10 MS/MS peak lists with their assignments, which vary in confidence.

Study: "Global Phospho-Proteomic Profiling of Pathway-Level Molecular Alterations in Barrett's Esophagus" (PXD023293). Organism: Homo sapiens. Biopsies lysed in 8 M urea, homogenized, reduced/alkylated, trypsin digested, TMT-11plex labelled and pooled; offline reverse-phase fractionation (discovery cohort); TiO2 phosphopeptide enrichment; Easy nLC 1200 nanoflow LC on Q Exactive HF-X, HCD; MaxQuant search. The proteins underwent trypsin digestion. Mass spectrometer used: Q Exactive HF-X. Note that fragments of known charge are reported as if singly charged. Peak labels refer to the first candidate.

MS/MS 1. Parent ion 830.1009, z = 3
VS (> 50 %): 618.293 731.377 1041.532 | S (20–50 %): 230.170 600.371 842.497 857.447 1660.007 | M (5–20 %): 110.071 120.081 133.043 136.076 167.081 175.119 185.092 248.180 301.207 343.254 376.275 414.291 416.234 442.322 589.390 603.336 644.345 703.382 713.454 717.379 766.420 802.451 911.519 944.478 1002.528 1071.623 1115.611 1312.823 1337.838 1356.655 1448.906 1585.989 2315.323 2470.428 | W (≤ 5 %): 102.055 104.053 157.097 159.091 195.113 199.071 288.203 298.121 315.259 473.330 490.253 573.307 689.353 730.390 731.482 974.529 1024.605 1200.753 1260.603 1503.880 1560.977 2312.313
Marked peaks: 102.055: E immonium, 104.053: M immonium, 133.043: C(cam) immonium, 159.091: W immonium, 175.119: y1+, 230.170: cleaved tag, 288.203: y2+, 301.207: b1+, 414.291: b2+, 600.371: b3+, 689.353: y6+, 713.454: b4+, 842.497: b5+, 857.447: y8+, 944.478: y9+, 974.529: a6+, 1002.528: b6+, 1041.532: y10+, 1115.611: b7+
Possible sequences: {"[+229.1629]-AIWIEC[+57.0215]LPSM[+15.9949]PSPAGSQELR at M+1": "70%", "[+229.1629]-AIWIEC[+57.0215]LP[+15.9949]SMPSPAGSQELR at M+1": "20%"}
The doubt is over which residue is modified.

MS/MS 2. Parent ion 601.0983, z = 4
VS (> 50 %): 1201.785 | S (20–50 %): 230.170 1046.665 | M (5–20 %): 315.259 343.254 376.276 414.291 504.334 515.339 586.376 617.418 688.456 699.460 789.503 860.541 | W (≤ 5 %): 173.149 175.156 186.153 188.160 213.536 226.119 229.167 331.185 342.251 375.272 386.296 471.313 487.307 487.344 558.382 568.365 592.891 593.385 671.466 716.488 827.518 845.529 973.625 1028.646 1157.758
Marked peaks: 230.170: cleaved tag, 315.259: a1+, 343.254: b1+, 376.276: y1+, 487.307: y2-NH3+, 504.334: y2+, 617.418: y3+
Possible sequences: {"[+229.1629]-LLC[+57.0215]EHQFTIIVAELQK[+229.1629] at M+1": "75%"}

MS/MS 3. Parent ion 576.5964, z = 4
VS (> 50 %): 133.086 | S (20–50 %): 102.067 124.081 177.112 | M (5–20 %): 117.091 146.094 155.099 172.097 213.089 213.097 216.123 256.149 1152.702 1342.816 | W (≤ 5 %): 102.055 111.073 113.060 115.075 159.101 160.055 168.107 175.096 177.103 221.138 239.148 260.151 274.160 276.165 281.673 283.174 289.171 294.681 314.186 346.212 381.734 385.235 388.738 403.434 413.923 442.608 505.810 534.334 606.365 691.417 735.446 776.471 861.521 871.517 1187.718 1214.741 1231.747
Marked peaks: none
Possible sequences: not identified

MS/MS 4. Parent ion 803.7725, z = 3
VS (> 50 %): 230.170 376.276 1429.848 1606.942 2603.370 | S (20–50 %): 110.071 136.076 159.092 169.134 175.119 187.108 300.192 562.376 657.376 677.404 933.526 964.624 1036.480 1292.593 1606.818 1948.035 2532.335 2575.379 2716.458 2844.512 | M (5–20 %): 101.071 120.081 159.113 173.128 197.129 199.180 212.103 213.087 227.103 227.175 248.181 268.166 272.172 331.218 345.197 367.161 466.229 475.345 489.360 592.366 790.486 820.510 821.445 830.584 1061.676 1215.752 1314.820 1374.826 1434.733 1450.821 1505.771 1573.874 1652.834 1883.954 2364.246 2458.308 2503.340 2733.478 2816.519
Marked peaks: 120.081: F immonium, 136.076: Y immonium, 159.113: a2+, 175.119: y1+, 187.108: b2+, 230.170: cleaved tag, 300.192: b3+, 1292.593: y11+, 1883.954: y14+
Possible sequences: {"SVLLLAYK[+229.1629]PMEGNFEEIAR": "25%"}

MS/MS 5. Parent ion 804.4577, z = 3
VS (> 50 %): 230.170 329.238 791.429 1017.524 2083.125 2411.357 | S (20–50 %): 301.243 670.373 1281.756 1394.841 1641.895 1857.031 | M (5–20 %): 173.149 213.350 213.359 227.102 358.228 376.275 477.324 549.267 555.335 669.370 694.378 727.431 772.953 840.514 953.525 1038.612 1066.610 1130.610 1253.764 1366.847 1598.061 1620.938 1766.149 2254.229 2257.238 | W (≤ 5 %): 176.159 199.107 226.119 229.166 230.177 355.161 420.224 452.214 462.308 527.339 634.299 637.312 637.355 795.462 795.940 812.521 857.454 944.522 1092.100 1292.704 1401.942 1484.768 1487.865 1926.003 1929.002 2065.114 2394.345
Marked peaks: 199.107: internal-PQ[+0.9840]-CO, 227.102: internal-PQ[+0.9840], 230.170: cleaved tag, 301.243: a1+, 329.238: b1+, 376.275: y1+, 477.324: y2+, 527.339: a3+, 555.335: b3+, 637.355: y3+, 694.378: y4+, 727.431: internal-PGNTK[+229.1629], 791.429: y5+, 840.514: internal-PGNTK[+229.1629]I, 1017.524: y7+, 1130.610: y8+, 1253.764: a8+, 1281.756: b8+, 1366.847: a9+, 1394.841: b9+, 1487.865: y9+, 1620.938: b11+, 1857.031: y13+, 2065.114: y15-H2O+, 2083.125: y15+, 2411.357: precursor+
Possible sequences: {"[+229.1629]-VPQ[+0.9840]PGNTK[+229.1629]IPEPGC[+57.0215]TK[+229.1629]": "95%"}
Chemical formula: C98[13C]12H182N23[15N]3O31S
Bond coverage: 10 of 15
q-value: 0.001

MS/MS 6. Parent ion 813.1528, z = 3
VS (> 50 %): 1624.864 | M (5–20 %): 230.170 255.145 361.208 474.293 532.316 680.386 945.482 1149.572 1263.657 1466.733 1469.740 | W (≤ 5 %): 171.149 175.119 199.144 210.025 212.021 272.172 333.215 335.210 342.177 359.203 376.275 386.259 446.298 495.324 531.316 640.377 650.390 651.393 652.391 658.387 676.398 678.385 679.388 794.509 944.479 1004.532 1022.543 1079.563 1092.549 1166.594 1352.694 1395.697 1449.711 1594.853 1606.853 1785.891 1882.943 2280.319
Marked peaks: 230.170: cleaved tag, 376.275: y1+, 495.324: y2-H2O+, 794.509: y5+
Possible sequences: {"[+229.1629]-TLDEILENQK[+229.1629]PALHK[+229.1629] at M+1": "60%"}

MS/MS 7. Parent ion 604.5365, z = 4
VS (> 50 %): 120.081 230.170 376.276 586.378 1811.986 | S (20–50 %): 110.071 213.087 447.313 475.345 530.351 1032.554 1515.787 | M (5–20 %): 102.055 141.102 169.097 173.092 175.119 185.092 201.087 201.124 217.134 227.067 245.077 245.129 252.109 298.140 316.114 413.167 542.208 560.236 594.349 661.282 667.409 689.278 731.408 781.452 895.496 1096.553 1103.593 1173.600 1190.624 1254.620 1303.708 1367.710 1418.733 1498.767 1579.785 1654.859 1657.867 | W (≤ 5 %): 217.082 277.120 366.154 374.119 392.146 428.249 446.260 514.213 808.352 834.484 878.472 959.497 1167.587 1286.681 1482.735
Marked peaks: 102.055: E immonium, 110.071: H immonium, 120.081: F immonium, 217.134: a2+, 230.170: cleaved tag, 245.129: b2+, 298.140: internal-PAE, 316.114: internal-AED, 366.154: internal-HNN, 374.119: internal-EDE, 376.276: y1+, 392.146: internal-DEF, 413.167: internal-PAED, 447.313: y2+, 530.351: y3-CH4SO+, 542.208: internal-PAEDE, 560.236: b5+, 594.349: y3+, 661.282: a6+, 667.409: y4-CH4SO+, 689.278: b6+, 731.408: y4+, 781.452: y5-CH4SO+, 895.496: y6-CH4SO+, 959.497: y6+, 1032.554: y7-CH4SO+, 1096.553: y7+, 1103.593: y8-CH4SO+, 1167.587: y8+, 1190.624: y9-CH4SO+, 1254.620: y9+, 1303.708: y10-CH4SO+, 1367.710: y10+, 1418.733: y11-CH4SO+, 1482.735: y11+, 1515.787: y12-CH4SO+, 1579.785: y12+
Possible sequences: {"FPAEDEFPDLSAHNNHM[+15.9949]AK[+229.1629]": "99%"}
Chemical formula: C103[13C]4H156N27[15N]O34S
Bond coverage: 14 of 18
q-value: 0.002

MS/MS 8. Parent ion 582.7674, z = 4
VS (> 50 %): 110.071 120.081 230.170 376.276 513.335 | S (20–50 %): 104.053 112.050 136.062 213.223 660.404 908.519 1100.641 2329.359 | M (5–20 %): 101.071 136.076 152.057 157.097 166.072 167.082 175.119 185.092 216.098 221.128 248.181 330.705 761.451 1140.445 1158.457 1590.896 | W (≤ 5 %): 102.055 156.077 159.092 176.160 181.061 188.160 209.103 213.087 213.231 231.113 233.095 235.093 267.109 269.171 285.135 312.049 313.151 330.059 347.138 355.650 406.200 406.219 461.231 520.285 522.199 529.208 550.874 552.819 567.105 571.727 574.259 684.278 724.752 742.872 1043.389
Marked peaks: 101.071: Q immonium, 102.055: E immonium, 104.053: M immonium, 110.071: H immonium, 120.081: F immonium, 157.097: a2+, 167.082: b2-H2O+, 185.092: b2+, 209.103: internal-HA, 216.098: internal-SQ, 230.170: cleaved tag, 233.095: internal-TM, 267.109: internal-EH, 285.135: internal-FH, 313.151: b3+, 330.705: y3++, 347.138: b6-NH3++, 355.650: b6++, 376.276: y1+, 513.335: y2+, 520.285: y6++, 529.208: b9++, 660.404: y3+, 761.451: y4+, 908.519: y5+, 1140.445: b10-H2O+, 1158.457: b10+
Possible sequences: {"PSQMEHAM[+15.9949]ETMMFTFHK[+229.1629]": "95%"}
Chemical formula: C98[13C]4H155N24[15N]O29S4
Bond coverage: 11 of 16
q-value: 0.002

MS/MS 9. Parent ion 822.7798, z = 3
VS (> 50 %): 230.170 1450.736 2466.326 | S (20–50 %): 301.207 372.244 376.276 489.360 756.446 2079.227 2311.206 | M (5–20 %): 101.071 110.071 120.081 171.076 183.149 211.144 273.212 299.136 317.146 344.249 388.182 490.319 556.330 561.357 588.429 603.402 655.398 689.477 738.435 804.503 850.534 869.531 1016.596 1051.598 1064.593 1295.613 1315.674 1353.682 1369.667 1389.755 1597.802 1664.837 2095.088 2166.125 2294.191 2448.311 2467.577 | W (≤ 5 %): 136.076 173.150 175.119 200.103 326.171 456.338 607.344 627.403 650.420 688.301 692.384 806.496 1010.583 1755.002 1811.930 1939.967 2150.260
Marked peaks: 101.071: Q immonium, 120.081: F immonium, 200.103: internal-QA, 230.170: cleaved tag, 273.212: a1+, 301.207: b1+, 344.249: a2+, 372.244: b2+, 376.276: y1+, 490.319: y2+, 556.330: b4+, 561.357: y3+, 627.403: a5+, 655.398: b5+, 738.435: b6-H2O+, 756.446: b6+, 869.531: b7+, 1016.596: b8+, 1353.682: y10+, 1450.736: y11+, 1597.802: y12+, 1664.837: b14+, 1811.930: y14+, 2095.088: y17+, 2166.125: y18+, 2466.326: precursor+
Possible sequences: {"[+229.1629]-AAPSVTLFPPSSEELQANK[+229.1629] with a sodium ion in place of a proton (+21.982 Da) (unlocalised)": "90%"}

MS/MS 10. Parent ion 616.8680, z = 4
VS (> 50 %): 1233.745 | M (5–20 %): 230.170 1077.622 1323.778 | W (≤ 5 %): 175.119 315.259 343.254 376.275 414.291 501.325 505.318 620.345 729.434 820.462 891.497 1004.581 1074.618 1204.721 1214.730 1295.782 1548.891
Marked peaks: 230.170: cleaved tag, 376.275: y1+, 1295.782: a7+, 1323.778: b7+, 1548.891: b9+
Possible sequences: {"[+229.1629]-RK[+229.1629]EEPPQPQLAN[+0.9840]GALK[+229.1629]": "50%", "[+229.1629]-IVISK[+229.1629]FPFQDPDLEK[+229.1629] at M+1": "10%"}
More than one sequence is compatible with the scan.